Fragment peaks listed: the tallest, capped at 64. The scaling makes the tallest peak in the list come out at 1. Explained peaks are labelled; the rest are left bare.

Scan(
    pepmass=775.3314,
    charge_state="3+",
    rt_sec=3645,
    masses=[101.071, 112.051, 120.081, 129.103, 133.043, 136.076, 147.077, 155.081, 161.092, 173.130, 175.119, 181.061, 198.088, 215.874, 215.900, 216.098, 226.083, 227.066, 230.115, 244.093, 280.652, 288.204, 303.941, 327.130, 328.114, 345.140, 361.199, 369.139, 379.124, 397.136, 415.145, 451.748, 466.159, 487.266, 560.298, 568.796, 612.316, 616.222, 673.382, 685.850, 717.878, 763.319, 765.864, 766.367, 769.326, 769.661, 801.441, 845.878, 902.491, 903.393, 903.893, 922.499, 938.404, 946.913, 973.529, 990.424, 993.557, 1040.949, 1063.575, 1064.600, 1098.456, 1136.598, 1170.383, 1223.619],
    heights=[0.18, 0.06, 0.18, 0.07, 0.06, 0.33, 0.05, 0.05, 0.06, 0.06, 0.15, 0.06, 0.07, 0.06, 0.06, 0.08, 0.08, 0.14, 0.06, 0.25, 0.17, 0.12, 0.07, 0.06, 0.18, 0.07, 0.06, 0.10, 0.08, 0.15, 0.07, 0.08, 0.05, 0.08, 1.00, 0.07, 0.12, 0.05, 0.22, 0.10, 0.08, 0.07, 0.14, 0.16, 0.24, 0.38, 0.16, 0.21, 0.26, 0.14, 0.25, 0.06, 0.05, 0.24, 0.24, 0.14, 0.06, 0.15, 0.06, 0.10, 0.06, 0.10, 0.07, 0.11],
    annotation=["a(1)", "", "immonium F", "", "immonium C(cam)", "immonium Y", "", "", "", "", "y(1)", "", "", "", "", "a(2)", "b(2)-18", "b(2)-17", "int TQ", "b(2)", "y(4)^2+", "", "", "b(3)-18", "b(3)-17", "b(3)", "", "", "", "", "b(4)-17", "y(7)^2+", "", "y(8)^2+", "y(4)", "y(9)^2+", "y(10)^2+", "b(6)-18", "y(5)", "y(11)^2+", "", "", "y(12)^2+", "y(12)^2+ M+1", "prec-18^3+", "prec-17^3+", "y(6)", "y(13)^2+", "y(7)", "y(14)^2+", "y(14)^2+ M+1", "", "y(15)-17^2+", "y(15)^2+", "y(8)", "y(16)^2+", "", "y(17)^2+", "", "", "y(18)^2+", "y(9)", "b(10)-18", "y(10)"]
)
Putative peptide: QDTSSDC[+57.0215]C[+57.0215]FSYATQIPC[+57.0215]KR, very strong, 99%
Modifications: carbamidomethylation on C7, carbamidomethylation on C8 and carbamidomethylation on C17 | Formula: C94H146N28O35S3 | Error: +2.4 ppm | Matched intensity: 81% | Cleavages seen: 16 of 18 | Protein match: C-C motif chemokine 6 (Ccl6, P27784) | Protein positions: 44-62 | Protein's organism: Mus musculus | Residues whose order the peaks leave open: P16-K18

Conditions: In terms of species, the sample is from Mus musculus. Sample details: genotype: wild type; health: healthy. Protease for the digest: trypsin. Spectra were acquired by HCD fragmentation; the instrument was Q Exactive HF-X.